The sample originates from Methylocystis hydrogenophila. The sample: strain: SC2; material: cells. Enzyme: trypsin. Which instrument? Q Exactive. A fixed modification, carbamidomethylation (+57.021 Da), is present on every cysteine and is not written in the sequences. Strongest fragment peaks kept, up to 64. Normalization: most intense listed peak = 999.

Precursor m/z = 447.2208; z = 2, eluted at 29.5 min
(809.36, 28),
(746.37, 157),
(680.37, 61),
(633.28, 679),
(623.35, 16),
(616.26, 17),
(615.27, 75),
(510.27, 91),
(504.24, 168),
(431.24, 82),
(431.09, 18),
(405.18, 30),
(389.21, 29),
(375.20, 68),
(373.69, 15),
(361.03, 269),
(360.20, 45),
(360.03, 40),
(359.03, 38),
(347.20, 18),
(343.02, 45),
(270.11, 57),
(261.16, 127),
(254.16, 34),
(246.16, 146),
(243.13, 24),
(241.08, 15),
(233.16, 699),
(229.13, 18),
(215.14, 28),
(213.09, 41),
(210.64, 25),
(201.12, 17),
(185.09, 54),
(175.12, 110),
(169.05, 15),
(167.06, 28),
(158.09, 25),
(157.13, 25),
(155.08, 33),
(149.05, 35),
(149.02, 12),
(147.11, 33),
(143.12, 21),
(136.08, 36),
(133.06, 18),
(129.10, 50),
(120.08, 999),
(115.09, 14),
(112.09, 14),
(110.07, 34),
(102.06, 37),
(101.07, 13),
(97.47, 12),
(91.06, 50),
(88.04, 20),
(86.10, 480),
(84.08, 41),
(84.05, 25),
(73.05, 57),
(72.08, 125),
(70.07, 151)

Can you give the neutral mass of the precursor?
The m/z less the proton mass (1.00728), all multiplied by 2, is 892.427 Da.

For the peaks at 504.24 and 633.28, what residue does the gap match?
The interval measures 129.04 and matches glutamate (E), residue mass 129.04.

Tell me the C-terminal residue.
K (lysine).

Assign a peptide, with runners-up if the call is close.
1. FIDQEGGK 0.90

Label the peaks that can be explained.
147.11 -> y_1; 746.37 -> y_7; 373.69 -> y_7(2+); 261.16 -> b_2; 504.24 -> b_4; 633.28 -> b_5; 129.10 -> y_1-18; 615.27 -> b_5-18; 616.26 -> b_5-17; 233.16 -> a_2; 84.05 -> E-18 immonium; 84.08 -> K-17 immonium; 86.10 -> L/I immonium; 88.04 -> D immonium; 101.07 -> Q immonium; 102.06 -> E immonium; 120.08 -> F immonium